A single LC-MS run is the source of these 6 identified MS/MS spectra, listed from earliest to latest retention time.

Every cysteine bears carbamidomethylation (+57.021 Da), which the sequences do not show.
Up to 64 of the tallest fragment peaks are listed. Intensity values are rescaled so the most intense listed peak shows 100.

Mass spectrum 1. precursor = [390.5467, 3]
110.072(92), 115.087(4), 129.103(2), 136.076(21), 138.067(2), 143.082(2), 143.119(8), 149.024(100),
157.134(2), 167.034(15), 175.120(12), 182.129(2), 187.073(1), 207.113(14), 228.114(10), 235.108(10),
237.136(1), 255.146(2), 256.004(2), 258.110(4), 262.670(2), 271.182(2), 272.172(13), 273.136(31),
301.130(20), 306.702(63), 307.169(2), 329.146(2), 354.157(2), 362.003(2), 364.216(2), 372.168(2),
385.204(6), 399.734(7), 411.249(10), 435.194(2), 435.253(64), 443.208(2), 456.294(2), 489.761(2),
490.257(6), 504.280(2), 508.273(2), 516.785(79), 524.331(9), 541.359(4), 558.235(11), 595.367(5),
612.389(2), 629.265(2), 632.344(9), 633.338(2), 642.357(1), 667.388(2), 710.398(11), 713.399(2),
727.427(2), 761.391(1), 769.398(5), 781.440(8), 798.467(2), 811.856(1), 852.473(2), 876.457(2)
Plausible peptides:
1. HYAADAIRPR [99%]
Error: +6.9 ppm
Matched intensity: 73%
Residues the ladder does not order: I7-R8
Peak labels: 110.07 is immonium H, 115.09 is int. AA-CO, 136.08 is immonium Y, 143.08 is int. AA, 175.12 is y1, 187.07 is int. AD, 207.11 is int. YA-CO, 235.11 is int. YA, 255.15 is y2-NH3, 258.11 is int. AAD, 262.67 is y4-NH3^2+, 271.18 is y4^2+, 272.17 is y2, 273.14 is a2, 301.13 is b2, 306.70 is y5^2+, 329.15 is int. AADA, 354.16 is b3-H2O, 364.22 is y6^2+, 372.17 is b3, 399.73 is y7^2+, 411.25 is y3-NH3, 435.25 is y8^2+, 443.21 is b4, 508.27 is y9-NH3^2+, 516.79 is y9^2+, 524.33 is y4-NH3, 541.36 is y4, 558.24 is b5, 595.37 is y5-NH3, 629.27 is b6, 710.40 is y6-NH3, 727.43 is y6, 781.44 is y7-NH3, 798.47 is y7, 852.47 is y8-NH3

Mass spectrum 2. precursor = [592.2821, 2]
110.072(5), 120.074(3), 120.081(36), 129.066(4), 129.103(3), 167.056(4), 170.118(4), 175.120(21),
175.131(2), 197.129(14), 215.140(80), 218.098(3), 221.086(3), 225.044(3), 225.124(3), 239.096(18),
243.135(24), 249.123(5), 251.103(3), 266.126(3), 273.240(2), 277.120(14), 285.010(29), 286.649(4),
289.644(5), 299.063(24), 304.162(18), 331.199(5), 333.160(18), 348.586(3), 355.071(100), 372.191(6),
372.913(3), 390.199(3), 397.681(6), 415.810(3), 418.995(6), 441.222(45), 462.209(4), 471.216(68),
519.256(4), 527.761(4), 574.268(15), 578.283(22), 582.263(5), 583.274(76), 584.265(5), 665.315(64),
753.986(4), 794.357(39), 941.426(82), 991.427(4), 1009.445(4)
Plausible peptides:
1. EIFESHHER [99%]
Error: +6.6 ppm
Matched intensity: 70%
Residues the ladder does not order: none
Peak labels: 110.07 is immonium H, 120.08 is immonium F, 175.12 is y1, 215.14 is a2, 225.12 is b2-H2O, 243.14 is b2, 249.12 is int. FE-CO, 277.12 is int. FE, 289.64 is y4^2+, 304.16 is y2, 333.16 is y5^2+, 372.19 is b3-H2O, 390.20 is b3, 397.68 is y6^2+, 441.22 is y3, 462.21 is y7-H2O^2+, 471.22 is y7^2+, 527.76 is y8^2+, 578.28 is y4, 583.27 is parent-H2O^2+, 665.32 is y5, 794.36 is y6, 941.43 is y7, 991.43 is b8-H2O, 1009.45 is b8

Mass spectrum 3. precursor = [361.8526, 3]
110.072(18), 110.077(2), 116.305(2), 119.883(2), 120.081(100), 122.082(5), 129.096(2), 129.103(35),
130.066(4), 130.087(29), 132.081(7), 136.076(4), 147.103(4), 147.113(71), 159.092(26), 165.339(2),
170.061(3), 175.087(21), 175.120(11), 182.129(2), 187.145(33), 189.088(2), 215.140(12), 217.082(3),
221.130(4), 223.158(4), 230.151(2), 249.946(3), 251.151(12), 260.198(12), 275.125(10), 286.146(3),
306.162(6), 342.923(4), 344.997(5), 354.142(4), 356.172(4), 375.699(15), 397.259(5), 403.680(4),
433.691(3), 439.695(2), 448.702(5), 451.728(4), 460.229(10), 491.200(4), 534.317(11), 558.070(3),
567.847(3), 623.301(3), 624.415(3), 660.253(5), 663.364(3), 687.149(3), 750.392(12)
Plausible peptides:
1. FWSEHHLK [99%]
Error: +5.7 ppm
Matched intensity: 69%
Residues the ladder does not order: F1-W2
Peak labels: 110.07 is immonium H, 120.08 is immonium F, 129.10 is y1-H2O, 130.09 is y1-NH3, 147.11 is y1, 159.09 is immonium W, 189.09 is int. SE-CO, 217.08 is int. SE, 223.16 is int. HL-CO, 251.15 is int. HL, 260.20 is y2, 275.13 is int. HH, 306.16 is a2, 354.14 is int. SEH, 375.70 is y6^2+, 397.26 is y3, 460.23 is y7-NH3^2+, 491.20 is int. SEHH, 534.32 is y4, 663.36 is y5, 750.39 is y6

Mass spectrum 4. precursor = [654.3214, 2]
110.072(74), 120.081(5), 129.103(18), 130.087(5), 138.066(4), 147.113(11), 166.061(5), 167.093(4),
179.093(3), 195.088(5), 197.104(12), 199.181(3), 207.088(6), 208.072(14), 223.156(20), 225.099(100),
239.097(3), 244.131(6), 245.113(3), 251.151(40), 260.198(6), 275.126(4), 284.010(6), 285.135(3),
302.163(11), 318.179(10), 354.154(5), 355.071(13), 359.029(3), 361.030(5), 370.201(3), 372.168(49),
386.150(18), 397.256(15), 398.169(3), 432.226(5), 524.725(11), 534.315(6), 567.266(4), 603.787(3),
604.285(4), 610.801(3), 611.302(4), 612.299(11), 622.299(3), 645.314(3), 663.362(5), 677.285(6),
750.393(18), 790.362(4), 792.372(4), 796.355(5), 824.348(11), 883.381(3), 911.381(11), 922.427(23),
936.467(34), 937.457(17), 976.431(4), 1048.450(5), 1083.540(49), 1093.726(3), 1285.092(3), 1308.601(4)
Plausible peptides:
1. SHFWSEHHLK [99%]
Error: +5.8 ppm
Matched intensity: 69%
Residues the ladder does not order: none
Peak labels: 110.07 is immonium H, 120.08 is immonium F, 129.10 is y1-H2O, 130.09 is y1-NH3, 147.11 is y1, 197.10 is a2, 207.09 is b2-H2O, 223.16 is int. HL-CO, 225.10 is b2, 251.15 is int. HL, 260.20 is y2, 275.13 is int. HH, 285.14 is int. HF, 354.15 is b3-H2O, 372.17 is b3, 397.26 is y3, 524.73 is b8^2+, 534.32 is y4, 610.80 is y9^2+, 611.30 is y9^2+ iso1, 645.31 is parent-H2O^2+, 663.36 is y5, 750.39 is y6, 883.38 is a7, 911.38 is b7, 936.47 is y7, 1048.45 is b8, 1083.54 is y8

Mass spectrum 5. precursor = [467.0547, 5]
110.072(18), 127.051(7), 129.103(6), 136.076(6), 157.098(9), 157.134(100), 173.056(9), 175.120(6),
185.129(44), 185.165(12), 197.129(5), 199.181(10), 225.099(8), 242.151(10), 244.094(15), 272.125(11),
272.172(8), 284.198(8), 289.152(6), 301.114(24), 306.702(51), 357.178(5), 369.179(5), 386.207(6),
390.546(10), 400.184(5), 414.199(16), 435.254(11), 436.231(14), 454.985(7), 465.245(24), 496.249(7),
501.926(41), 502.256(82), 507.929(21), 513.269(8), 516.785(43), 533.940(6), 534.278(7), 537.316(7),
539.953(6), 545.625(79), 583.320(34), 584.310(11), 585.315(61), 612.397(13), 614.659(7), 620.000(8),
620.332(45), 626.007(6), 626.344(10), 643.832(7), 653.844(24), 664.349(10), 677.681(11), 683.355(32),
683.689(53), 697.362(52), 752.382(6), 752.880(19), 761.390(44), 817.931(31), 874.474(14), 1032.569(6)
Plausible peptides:
1. ALVGDQLIQSHHYAADAIRPR [99%]
Error: +5.5 ppm
Matched intensity: 77%
Residues the ladder does not order: A1-L2, A14-D16, A17-R19
Peak labels: 110.07 is immonium H, 129.10 is int. VG-CO, 136.08 is immonium Y, 157.10 is int. VG, 157.13 is a2, 173.06 is int. GD, 175.12 is y1, 185.13 is b2, 225.10 is int. SH, 242.15 is int. QL, 244.09 is int. DQ, 272.13 is int. VGD, 272.17 is y2, 284.20 is b3, 301.11 is int. GDQ, 306.70 is y5^2+, 357.18 is int. DQL, 390.55 is y10^3+, 400.18 is int. VGDQ, 414.20 is int. GDQL, 435.25 is y8^2+, 436.23 is y11^3+, 465.25 is y12^3+, 507.93 is y13^3+, 516.79 is y9^2+, 545.63 is y14^3+, 583.32 is y15^3+, 584.31 is b6, 585.32 is y10^2+, 612.40 is y5, 626.01 is y16^3+, 626.34 is y16^3+ iso1, 653.84 is y11^2+, 664.35 is y17^3+, 683.36 is y18^3+, 683.69 is y18^3+ iso1, 697.36 is y12^2+, 752.38 is y13-H2O^2+, 752.88 is y13-NH3^2+, 761.39 is y13^2+, 817.93 is y14^2+, 874.47 is y15^2+, 1032.57 is y9

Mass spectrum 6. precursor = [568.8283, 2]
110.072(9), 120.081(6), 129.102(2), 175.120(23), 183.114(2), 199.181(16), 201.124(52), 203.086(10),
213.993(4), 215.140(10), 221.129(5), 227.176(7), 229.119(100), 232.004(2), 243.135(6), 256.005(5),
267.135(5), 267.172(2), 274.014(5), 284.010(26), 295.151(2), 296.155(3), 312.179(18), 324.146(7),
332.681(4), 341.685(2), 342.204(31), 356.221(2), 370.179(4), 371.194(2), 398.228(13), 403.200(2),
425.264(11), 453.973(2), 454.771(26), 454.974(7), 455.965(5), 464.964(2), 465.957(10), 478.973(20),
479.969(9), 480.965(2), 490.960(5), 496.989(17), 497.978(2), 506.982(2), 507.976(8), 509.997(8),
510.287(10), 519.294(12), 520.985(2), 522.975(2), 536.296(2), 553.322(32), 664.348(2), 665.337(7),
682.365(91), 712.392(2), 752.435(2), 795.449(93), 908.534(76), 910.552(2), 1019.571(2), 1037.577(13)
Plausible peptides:
1. VEIIEQLHR [99%]
Error: +6.2 ppm
Matched intensity: 77%
Residues the ladder does not order: none
Peak labels: 110.07 is immonium H, 175.12 is y1, 199.18 is int. II-CO, 201.12 is a2, 215.14 is int. EI-CO, 227.18 is int. II, 229.12 is b2, 243.14 is int. EI, 295.15 is y2-NH3, 312.18 is y2, 332.68 is y5-H2O^2+, 341.69 is y5^2+, 342.20 is b3, 356.22 is int. EII, 371.19 is int. IEQ, 398.23 is y6^2+, 425.26 is y3, 454.77 is y7^2+, 510.29 is y8-H2O^2+, 519.29 is y8^2+, 536.30 is y4-NH3, 553.32 is y4, 665.34 is y5-NH3, 682.37 is y5, 712.39 is b6, 795.45 is y6, 908.53 is y7, 1019.57 is y8-H2O, 1037.58 is y8

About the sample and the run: Sample organism: Homo sapiens. Ion dissociation was performed by HCD.